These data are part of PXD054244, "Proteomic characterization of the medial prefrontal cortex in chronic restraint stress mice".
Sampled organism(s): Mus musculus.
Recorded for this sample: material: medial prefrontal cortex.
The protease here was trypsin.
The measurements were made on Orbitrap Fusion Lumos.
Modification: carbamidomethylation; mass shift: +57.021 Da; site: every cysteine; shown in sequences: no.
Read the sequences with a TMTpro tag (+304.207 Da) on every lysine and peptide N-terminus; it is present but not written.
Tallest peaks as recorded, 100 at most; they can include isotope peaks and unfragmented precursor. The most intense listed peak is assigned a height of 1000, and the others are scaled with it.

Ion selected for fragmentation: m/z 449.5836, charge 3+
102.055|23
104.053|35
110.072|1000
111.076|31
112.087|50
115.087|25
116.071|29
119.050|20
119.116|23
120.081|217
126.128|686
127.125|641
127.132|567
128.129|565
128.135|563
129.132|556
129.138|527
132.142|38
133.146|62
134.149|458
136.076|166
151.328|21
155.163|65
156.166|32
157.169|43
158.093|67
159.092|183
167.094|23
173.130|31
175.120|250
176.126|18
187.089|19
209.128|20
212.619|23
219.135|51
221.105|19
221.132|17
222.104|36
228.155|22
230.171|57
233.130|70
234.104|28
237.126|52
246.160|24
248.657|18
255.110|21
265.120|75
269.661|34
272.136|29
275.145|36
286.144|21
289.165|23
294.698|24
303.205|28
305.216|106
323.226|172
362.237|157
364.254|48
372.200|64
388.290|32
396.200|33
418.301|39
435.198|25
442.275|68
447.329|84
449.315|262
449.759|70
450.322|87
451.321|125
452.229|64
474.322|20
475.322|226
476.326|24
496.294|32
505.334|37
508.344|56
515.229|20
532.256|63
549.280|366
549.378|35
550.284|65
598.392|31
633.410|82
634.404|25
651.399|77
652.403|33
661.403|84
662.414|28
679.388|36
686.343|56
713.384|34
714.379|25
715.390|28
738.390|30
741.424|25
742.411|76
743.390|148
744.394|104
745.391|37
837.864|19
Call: GLWHPYNR
Reliability: 0.99
Alternatives: none
Formula: C57[13C]7H92N16[15N]2O14
Calculated mass: 1345.7216 Da
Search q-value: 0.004
Protein match: E3 ubiquitin-protein ligase TRIP12 (Trip12, G5E870)
Protein's organism: Mus musculus
Order taken from the database: none
Peaks accounted for: 175.120 (y1), 289.165 (y2), 452.229 (y3), 549.280 (y4), 275.145 (y4++), 686.343 (y5), 362.237 (b1), 475.322 (b2), 661.403 (b3), 158.093 (y1-NH3), 272.136 (y2-NH3), 435.198 (y3-NH3), 532.256 (y4-NH3), 447.329 (a2), 633.410 (a3), 110.072 (Imm-H), 112.087 (Imm-R-NH3), 136.076 (Imm-Y), 159.092 (Imm-W), 305.216 (cleaved tag), 126.128 (reporter ion), 127.125 (reporter ion), 127.132 (reporter ion), 128.129 (reporter ion), 128.135 (reporter ion), 129.132 (reporter ion), 129.138 (reporter ion), 132.142 (reporter ion), 133.146 (reporter ion), 134.149 (reporter ion), 111.076 (Imm-H 13C), 476.326 (b2 13C), 550.284 (y4 13C)